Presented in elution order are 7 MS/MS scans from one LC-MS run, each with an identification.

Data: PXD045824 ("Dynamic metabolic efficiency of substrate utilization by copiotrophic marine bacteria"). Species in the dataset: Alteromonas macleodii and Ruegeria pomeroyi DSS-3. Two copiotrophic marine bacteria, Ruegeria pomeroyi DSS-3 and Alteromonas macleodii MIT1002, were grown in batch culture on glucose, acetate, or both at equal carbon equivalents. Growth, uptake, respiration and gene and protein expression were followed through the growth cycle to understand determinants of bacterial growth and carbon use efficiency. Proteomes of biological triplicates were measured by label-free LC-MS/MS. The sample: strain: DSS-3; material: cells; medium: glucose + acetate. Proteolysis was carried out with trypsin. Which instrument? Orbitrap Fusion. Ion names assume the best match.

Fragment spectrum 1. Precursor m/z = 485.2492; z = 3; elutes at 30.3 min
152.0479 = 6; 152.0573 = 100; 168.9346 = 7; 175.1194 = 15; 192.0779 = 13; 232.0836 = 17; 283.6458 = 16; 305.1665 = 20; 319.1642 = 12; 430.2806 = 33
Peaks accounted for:
- 430.2806: y4
- 283.6458: b4++
- 175.1194: y1
- 319.1642: b5++
Proposed peptide: HKYHASNGEAALR 0.90
Measured neutral mass: 1452.726 Da

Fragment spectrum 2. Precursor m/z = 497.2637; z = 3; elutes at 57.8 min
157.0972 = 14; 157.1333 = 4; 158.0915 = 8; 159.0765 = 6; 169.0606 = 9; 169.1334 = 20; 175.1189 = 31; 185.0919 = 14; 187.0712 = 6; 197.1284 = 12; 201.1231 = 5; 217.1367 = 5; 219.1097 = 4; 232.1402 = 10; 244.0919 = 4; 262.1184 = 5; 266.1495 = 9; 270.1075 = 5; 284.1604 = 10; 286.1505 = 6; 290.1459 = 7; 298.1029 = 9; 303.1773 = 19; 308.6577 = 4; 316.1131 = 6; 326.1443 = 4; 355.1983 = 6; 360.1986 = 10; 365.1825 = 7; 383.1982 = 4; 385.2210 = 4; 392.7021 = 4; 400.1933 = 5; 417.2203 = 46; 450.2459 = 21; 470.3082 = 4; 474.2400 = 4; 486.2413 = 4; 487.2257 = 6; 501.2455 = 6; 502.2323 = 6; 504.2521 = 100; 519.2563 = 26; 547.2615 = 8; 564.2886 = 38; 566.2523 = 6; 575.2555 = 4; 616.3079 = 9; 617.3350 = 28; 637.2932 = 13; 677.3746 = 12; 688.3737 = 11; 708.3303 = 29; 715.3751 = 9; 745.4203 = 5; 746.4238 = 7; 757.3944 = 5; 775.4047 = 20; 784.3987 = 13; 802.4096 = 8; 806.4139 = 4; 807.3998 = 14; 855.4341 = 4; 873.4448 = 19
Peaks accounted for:
- 504.2521: y5
- 417.2203: y4
- 175.1189: y1
- 617.3350: y6
- 519.2563: b4
- 775.4047: y8
- 169.1334: int. PV-CO
- 873.4448: b8
- 303.1773: y2
- 784.3987: b7-H2O
- 197.1284: int. PV
- 688.3737: y7
- 360.1986: y3
- 284.1604: int. PVS
- 616.3079: b5
- 266.1495: int. PVS-H2O
- 715.3751: b6
- 158.0915: y1-NH3
- 802.4096: b7
- 286.1505: y2-NH3
- 355.1983: int. PVSA
- 487.2257: y5-NH3
- 501.2455: b4-H2O
- 502.2323: b4-NH3
- 159.0765: int. SA
- 400.1933: y4-NH3
- 757.3944: y8-H2O
- 201.1231: int. LS
- 262.1184: int. FN
- 486.2413: y5-H2O
- 855.4341: b8-H2O
- 308.6577: b5++
- 392.7021: b7-H2O++
- 244.0919: int. NE
Proposed peptide: KFNEPVSALSGGQR 0.99
Measured neutral mass: 1488.769 Da
Looks chimeric with: EGEINFAGR (2+), giving b2 187.0712, y2 232.1402, b3 316.1131, y4 450.2459, y5 564.2886, y6 677.3746, y7 806.4139

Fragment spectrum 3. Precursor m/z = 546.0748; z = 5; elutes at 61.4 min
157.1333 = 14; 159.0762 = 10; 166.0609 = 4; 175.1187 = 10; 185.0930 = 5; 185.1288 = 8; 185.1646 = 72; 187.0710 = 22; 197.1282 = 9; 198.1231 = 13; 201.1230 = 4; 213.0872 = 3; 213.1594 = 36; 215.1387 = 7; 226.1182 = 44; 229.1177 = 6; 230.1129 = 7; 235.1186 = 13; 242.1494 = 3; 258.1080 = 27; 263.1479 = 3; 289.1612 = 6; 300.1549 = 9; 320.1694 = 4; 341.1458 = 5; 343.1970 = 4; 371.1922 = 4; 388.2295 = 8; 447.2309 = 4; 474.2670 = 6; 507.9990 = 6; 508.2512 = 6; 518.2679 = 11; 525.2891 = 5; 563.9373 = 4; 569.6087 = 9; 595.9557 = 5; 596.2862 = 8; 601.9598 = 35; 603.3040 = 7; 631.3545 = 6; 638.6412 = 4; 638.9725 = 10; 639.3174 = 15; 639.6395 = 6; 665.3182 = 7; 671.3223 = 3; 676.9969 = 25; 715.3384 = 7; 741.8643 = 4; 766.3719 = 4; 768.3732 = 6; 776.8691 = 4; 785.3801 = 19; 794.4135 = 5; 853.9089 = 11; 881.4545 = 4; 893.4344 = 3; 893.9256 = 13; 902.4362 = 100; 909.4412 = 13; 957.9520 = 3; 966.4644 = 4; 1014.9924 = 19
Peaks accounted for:
- 902.4362: y15++
- 185.1646: a2
- 226.1182: int. PQ
- 213.1594: b2
- 601.9598: y15+++
- 258.1080: int. QE
- 676.9969: y17+++
- 187.0710: int. GE
- 785.3801: y13++
- 1014.9924: y17++
- 157.1333: int. LA-CO
- 235.1186: int. PH
- 198.1231: int. PQ-CO
- 893.9256: y15-NH3++
- 853.9089: y14++
- 159.0762: int. GE-CO
- 175.1187: y1
- 569.6087: y14+++
- 300.1549: int. GEI
- 185.1288: int. LA
- 388.2295: y3
- 715.3384: y18+++
- 230.1129: int. QE-CO
- 229.1177: int. ID
- 768.3732: y6
- 289.1612: y2
- 525.2891: y4
- 185.0930: int. DP-CO
- 341.1458: int. DPQ
- 776.8691: y13-NH3++
- 741.8643: y12++
- 371.1922: int. LAGE
- 320.1694: y5++
- 966.4644: y16++
- 881.4545: y7
- 201.1230: int. ID-CO
- 213.0872: int. DP
- 893.4344: y15-H2O++
- 242.1494: int. LAG
- 957.9520: y16-NH3++
- 263.1479: y4++
Proposed peptide: VLAGEIDPQPHSGRQEMLENHVNR 0.99
Measured neutral mass: 2725.338 Da

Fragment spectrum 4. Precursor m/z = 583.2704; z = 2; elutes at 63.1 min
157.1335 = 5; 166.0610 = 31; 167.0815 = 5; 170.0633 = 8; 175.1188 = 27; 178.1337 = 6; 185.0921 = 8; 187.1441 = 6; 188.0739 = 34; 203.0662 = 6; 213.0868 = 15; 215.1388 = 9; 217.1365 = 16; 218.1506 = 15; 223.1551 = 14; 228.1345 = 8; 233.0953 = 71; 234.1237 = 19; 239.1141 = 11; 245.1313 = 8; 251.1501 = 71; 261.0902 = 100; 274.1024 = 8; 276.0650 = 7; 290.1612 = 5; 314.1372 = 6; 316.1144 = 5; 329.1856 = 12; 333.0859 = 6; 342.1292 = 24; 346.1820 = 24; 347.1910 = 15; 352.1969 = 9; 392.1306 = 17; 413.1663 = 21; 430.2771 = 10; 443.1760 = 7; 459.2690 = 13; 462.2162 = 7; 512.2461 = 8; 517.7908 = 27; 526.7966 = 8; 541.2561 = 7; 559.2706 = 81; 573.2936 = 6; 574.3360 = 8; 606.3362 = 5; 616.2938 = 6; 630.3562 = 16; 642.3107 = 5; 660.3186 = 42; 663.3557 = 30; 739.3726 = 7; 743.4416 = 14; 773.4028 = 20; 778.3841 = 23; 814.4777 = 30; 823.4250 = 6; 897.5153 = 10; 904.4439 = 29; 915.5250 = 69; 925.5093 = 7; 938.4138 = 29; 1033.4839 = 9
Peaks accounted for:
- 663.3557: y6
- 938.4138: y8
- 175.1188: y1
- 346.1820: y3
- 778.3841: y7
- 459.2690: y4
- 228.1345: b3
- 606.3362: y5
Proposed peptide: AGVC[Carbamidomethyl]DGFIGNR 0.90
Measured neutral mass: 1164.526 Da
Looks chimeric with: MEMLTPDEAK (2+), giving y2 218.1506, b2 261.0902, y3 347.1910, b3 392.1306, y4 462.2162, y5 559.2706, y6 660.3186, y7 773.4028, y8 904.4439, y9 1033.4839

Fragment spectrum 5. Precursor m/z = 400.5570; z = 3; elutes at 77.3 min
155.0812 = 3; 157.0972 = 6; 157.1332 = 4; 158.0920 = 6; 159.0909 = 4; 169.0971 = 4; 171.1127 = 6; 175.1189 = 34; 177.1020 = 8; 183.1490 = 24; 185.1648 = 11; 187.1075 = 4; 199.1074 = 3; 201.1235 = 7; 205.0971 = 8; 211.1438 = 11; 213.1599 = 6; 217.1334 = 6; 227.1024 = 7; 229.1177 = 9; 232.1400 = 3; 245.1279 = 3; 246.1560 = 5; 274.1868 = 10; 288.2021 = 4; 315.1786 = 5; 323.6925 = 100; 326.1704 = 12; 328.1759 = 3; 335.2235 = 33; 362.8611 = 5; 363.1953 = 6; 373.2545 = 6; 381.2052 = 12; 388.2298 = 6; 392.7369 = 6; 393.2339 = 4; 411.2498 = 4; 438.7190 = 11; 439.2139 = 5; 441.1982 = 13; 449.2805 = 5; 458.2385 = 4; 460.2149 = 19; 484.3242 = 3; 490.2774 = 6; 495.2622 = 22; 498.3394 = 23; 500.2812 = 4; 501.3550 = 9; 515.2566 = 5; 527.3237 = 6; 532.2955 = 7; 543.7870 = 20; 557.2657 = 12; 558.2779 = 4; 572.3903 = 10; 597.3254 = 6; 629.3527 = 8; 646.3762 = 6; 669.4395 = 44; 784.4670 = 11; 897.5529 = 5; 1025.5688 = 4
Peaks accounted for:
- 323.6925: y5++
- 175.1189: y1
- 183.1490: a2
- 495.2622: y8++
- 543.7870: y9++
- 441.1982: int. PLDD
- 381.2052: y6++
- 326.1704: int. PLD
- 438.7190: y7++
- 211.1438: b2
- 229.1177: int. LD
- 629.3527: y5-NH3
- 201.1235: int. LD-CO
- 532.2955: y4-NH3
- 217.1334: int. PF-CO
- 646.3762: y5
- 363.1953: y9+++ 13C
- 158.0920: y1-NH3
- 315.1786: y5-NH3++
- 362.8611: y9+++
- 246.1560: y2
- 245.1279: int. PF
Proposed peptide: IPLDDPFRAR 0.99
Measured neutral mass: 1198.649 Da
Looks chimeric with: FGVIDPAKVVR (3+), giving b2 205.0971, y2 274.1868, y3 373.2545, y5 572.3903, y6 669.4395, y7 784.4670, y8 897.5529

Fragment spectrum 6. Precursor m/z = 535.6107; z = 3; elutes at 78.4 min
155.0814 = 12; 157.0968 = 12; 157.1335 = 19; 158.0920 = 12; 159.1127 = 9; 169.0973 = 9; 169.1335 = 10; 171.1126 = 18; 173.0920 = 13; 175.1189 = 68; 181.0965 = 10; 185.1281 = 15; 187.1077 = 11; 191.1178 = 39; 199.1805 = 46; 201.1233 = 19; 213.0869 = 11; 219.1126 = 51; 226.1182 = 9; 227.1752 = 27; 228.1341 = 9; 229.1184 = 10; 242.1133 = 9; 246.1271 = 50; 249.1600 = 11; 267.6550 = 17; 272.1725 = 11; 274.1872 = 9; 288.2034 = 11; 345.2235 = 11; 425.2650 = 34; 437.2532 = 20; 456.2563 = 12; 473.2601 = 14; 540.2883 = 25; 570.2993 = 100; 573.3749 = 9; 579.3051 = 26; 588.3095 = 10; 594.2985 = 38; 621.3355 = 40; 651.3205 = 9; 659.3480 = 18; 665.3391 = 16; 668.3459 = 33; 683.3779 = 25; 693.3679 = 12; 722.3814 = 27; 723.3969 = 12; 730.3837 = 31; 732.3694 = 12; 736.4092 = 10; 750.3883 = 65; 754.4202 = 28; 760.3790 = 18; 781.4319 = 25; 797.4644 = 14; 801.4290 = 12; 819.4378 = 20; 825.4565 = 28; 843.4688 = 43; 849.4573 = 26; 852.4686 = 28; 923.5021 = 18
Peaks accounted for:
- 175.1189: y1
- 621.3355: y5
- 722.3814: y6
- 819.4378: y7
- 437.2532: y3
- 267.6550: y4++
- 801.4290: y7-H2O
- 158.0920: y1-NH3
- 274.1872: y2
Proposed peptide: MKLYYSPTSPYVR 0.99
Measured neutral mass: 1603.810 Da

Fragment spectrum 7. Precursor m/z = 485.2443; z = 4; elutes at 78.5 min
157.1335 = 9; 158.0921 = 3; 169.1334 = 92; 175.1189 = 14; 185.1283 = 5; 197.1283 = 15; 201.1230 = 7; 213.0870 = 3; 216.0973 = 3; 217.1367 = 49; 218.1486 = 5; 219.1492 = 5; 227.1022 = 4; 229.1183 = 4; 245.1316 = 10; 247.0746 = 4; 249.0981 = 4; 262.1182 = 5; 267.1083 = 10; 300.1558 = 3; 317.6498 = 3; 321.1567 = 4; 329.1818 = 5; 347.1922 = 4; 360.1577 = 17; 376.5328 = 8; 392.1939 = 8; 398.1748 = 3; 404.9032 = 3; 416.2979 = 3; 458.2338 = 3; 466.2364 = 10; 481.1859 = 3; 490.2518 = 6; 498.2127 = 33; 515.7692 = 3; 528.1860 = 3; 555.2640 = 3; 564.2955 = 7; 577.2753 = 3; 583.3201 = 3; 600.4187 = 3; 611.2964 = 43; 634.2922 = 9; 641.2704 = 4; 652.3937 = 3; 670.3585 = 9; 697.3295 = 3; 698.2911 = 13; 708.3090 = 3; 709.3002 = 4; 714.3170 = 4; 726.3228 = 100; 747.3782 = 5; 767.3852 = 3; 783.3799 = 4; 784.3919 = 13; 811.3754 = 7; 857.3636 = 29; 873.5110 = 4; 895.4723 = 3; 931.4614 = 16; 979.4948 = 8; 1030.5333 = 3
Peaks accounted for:
- 931.4614: y8
- 698.2911: b7
- 784.3919: y7
- 466.2364: y8++
- 634.2922: b7-CH4SO
- 376.5328: y10+++
- 811.3754: b8
- 564.2955: y10++
- 201.1230: y2-NH3
- 218.1486: y2
- 747.3782: b8-CH4SO
- 329.1818: y3-H2O
- 347.1922: y3
- 783.3799: a8
- 641.2704: b6
- 528.1860: b5
- 583.3201: y5
- 515.7692: y9++
- 1030.5333: y9
- 577.2753: b6-CH4SO
Proposed peptide: GGM[Oxidation]EHLGLPVFNSVHEAK 0.99
Measured neutral mass: 1936.948 Da